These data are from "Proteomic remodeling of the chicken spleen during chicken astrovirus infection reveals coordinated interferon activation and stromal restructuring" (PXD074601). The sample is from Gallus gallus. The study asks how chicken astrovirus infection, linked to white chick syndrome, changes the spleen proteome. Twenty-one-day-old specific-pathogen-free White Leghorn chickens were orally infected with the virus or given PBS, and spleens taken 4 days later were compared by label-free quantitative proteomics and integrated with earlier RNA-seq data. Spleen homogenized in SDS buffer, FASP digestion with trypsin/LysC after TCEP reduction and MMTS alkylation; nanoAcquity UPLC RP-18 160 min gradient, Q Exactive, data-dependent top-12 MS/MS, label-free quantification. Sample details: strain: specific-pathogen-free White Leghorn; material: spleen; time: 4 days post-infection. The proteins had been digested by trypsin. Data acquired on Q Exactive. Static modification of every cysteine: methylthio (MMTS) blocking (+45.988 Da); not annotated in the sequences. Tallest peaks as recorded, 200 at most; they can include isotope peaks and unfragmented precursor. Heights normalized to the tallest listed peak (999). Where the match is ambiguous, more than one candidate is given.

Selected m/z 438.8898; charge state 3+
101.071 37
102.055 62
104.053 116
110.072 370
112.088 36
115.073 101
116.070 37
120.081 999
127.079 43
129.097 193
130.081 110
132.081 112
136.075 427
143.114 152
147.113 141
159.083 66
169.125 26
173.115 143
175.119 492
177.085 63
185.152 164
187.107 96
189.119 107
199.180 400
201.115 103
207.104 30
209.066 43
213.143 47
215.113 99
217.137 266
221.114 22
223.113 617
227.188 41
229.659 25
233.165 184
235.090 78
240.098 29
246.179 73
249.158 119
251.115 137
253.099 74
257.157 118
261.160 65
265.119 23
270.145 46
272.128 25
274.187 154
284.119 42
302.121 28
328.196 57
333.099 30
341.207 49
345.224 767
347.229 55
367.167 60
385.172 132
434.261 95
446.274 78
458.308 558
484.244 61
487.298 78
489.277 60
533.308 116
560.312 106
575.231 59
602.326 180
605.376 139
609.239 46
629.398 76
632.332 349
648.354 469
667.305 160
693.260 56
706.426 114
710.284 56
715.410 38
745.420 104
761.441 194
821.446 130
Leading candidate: NQNHDTFLAVR
Assignment confidence: 99%
Other candidates: nothing close
Modifications: none | Formula: C56H87N19O18 | Mass error: -0.1 ppm | Backbone bonds with an ion: 7 of 10 | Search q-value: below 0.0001 | Protein match: Lectin, mannose binding 2 (LMAN2, A0A8V0YDP4) | Residues: 204-214
Annotated peaks: y1 at 175.119, y2 at 274.187, y3 at 345.224, y3++ at 173.115, y4 at 458.308, y4++ at 229.659, y5 at 605.376, y6 at 706.426, y7 at 821.446, b5 at 609.239, b6 at 710.284, y2-NH3 at 257.157, y3-NH3 at 328.196, b6-NH3 at 693.260, a2 at 215.113, imm Q at 101.071, imm H at 110.072, imm R-NH3 at 112.088, imm F at 120.081
Probable second peptide in the scan: IIDVSTVK/2 at m/z 437.77, with y1 at 147.113, y3 at 347.229, y4 at 434.261, y6 at 648.354, y7 at 761.441